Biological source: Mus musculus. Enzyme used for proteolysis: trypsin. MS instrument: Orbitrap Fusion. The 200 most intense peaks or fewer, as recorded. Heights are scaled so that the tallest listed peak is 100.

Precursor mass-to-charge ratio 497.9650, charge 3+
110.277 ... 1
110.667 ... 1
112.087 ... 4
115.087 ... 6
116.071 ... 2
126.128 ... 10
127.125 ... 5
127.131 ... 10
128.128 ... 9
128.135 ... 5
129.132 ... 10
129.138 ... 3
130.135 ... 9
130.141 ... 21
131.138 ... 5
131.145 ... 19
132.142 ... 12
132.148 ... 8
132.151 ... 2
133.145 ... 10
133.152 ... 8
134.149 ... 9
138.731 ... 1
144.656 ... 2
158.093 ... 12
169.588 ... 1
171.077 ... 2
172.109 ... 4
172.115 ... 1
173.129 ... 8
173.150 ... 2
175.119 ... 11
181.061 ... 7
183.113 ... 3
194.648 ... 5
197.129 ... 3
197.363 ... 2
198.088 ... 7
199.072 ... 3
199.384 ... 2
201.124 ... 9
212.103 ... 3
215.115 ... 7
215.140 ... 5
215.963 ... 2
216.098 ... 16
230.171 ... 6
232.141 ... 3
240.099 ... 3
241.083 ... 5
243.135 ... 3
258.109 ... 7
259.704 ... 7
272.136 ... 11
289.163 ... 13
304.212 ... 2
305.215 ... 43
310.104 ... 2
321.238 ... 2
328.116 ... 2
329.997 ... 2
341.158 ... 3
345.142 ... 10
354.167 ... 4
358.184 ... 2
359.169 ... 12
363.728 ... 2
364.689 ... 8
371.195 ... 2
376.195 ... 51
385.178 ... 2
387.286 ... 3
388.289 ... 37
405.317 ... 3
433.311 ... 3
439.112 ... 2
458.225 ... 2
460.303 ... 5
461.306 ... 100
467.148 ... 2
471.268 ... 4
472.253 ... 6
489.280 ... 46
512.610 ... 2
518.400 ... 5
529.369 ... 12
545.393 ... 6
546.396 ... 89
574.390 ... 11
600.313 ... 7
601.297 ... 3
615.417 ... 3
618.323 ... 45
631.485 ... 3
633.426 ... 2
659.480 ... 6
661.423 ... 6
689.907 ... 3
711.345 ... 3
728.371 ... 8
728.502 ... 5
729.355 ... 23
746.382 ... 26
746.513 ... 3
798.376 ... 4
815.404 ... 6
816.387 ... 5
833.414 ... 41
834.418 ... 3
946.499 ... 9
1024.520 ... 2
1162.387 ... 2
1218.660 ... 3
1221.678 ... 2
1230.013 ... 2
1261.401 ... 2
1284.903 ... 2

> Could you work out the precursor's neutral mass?
By the relation M = (m/z − 1.00728) × 3, M is 1490.873 Da.

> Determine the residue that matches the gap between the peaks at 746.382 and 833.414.
A residue mass of 87.032, that of serine (S), matches the observed gap of 87.032.

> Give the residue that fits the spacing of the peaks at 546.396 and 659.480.
The gap is 113.084, which matches leucine or isoleucine (L/I), residue mass 113.084.

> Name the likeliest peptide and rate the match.
LK[TMTpro]LSQELSGGR
Conf.: 0.99

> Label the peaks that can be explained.
imm. R-NH3 = 112.09, reporter = 126.13, reporter = 127.13, reporter = 127.13, reporter = 128.13, reporter = 128.14, reporter = 129.13, reporter = 129.14, reporter = 130.14, reporter = 130.14, reporter = 131.14, reporter = 131.15, reporter = 132.14, reporter = 132.15, reporter = 132.15, reporter = 133.15, reporter = 133.15, reporter = 134.15, y1-NH3 = 158.09, internal-LS-CO = 173.13, y1 = 175.12, internal-LS-H2O = 183.11, internal-SQ-H2O = 198.09, internal-LS = 201.12, y2-NH3 = 215.12, internal-EL-CO = 215.14, internal-SQ = 216.10, y2 = 232.14, internal-QE-H2O = 240.10, internal-EL = 243.14, internal-QE = 258.11, y3-NH3 = 272.14, y3 = 289.16, whole tag = 305.22, b3-H2O++ = 321.24, internal-SQE = 345.14, y4-H2O = 358.18, y4-NH3 = 359.17, y7-H2O++ = 364.69, internal-QEL = 371.20, y4 = 376.20, internal-LSQE = 458.23, y5-H2O = 471.27, y5-NH3 = 472.25, y5 = 489.28, a2 = 518.40, b2-NH3 = 529.37, b2 = 546.40, y6-H2O = 600.31, y6-NH3 = 601.30, internal-K[TMTpro]LS-H2O = 615.42, y6 = 618.32, a3 = 631.49, internal-K[TMTpro]LS = 633.43, b3 = 659.48, y10++ = 689.91, y7-H2O = 728.37, b4-H2O = 728.50, y7-NH3 = 729.36, y7 = 746.38, b4 = 746.51, y8-H2O = 815.40, y8-NH3 = 816.39, y8 = 833.41, y8 isotope = 834.42, y9 = 946.50

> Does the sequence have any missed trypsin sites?
The chain stayed uncut after K2, which makes 1.

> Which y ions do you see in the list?
y1, y2, y3, y4, y5, y6, y7, y8, y9 and y10.